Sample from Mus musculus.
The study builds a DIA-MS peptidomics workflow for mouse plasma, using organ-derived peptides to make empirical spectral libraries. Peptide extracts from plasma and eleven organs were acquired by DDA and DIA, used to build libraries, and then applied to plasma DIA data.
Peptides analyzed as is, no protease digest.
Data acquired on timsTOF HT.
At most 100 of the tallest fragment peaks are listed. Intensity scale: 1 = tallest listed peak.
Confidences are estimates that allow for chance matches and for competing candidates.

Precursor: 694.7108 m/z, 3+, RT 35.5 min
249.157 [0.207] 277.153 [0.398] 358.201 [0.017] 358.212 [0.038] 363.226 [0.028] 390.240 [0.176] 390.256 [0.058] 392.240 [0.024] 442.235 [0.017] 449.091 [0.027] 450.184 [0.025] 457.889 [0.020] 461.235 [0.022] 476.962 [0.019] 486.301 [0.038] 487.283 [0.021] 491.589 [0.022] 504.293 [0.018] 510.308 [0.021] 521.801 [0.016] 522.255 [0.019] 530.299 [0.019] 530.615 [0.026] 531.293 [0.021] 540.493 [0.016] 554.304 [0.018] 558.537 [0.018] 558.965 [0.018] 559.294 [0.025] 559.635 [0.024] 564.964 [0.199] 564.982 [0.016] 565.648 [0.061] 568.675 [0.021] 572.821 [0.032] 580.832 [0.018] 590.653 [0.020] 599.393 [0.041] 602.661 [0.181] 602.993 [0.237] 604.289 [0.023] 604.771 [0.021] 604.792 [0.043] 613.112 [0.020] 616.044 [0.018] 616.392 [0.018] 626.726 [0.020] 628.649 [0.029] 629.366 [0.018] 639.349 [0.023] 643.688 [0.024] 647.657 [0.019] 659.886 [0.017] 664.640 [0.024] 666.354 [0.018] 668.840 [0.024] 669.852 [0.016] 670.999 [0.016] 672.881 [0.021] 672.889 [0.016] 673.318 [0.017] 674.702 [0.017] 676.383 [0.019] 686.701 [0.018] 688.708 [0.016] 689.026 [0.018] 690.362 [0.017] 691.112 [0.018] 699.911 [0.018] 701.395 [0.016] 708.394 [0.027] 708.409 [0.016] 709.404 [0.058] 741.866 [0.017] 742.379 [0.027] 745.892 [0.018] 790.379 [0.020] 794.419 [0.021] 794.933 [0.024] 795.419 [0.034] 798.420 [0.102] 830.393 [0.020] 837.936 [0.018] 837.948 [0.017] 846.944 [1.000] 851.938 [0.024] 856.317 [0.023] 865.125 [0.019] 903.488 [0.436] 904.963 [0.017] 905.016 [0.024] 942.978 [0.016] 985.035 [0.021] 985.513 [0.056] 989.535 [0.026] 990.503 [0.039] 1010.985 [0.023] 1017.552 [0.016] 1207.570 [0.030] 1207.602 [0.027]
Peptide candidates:
- LYLPLFKPSASTSKVTAGDS (prob. 90%)
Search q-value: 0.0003 | Protein match: Electrogenic aspartate/glutamate antiporter SLC25A13, mitochondrial (Slc25a13, Q9QXX4) | Taxon: Mus musculus | Neutral mass: 2081.111 Da
Fragment annotation: 450.184 = y5, 1207.570 = y13, 604.289 = y13(2+), 741.866 = y15(2+), 798.420 = y16(2+), 846.944 = y17(2+), 564.964 = y17(3+), 903.488 = y18(2+), 602.661 = y18(3+), 985.035 = y19(2+), 277.153 = b2, 390.240 = b3, 487.283 = b4, 659.886 = b12(2+), 837.936 = y17-H2O(2+), 521.801 = b9-NH3(2+), 249.157 = a2, 688.708 = prec-H2O(3+), 689.026 = prec-NH3(3+), 358.212 = internal PLF, 602.993 = y18(3+)+i